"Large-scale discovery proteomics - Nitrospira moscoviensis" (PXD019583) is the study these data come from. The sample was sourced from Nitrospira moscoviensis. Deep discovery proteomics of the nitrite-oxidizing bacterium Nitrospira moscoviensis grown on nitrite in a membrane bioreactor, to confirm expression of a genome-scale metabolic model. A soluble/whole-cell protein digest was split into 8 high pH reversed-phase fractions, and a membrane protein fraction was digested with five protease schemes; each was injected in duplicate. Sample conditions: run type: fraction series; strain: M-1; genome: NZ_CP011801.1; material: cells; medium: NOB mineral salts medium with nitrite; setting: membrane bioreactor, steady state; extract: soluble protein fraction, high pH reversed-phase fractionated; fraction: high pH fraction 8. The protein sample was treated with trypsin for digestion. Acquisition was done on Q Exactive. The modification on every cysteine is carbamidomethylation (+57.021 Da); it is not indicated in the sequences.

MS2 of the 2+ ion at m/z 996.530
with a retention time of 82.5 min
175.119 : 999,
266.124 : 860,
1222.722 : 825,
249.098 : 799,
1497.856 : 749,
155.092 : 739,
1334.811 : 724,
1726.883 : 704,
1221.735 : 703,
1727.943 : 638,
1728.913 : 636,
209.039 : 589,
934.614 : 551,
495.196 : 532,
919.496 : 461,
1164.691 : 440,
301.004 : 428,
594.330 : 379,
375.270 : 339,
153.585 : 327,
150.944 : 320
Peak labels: 175.119 y(1), 266.124 b(2), 249.098 b(2)-NH3, 1497.856 y(13), 1334.811 y(12), 1221.735 y(11), 934.614 y(8), 495.196 b(4), 919.496 y(16)-NH3++, 1164.691 y(10)
Candidate sequences:
- HQNDYLGTEHLVLAILR [90%]
Monoisotopic mass: 1991.0589 Da
Intensity explained: 53%
Protein: Negative regulator of genetic competence ClpC/MecB (clpC, A0A0K2GD33)
Position in protein: 23-39
Organism: Nitrospira moscoviensis
Observed mass: 1991.045 Da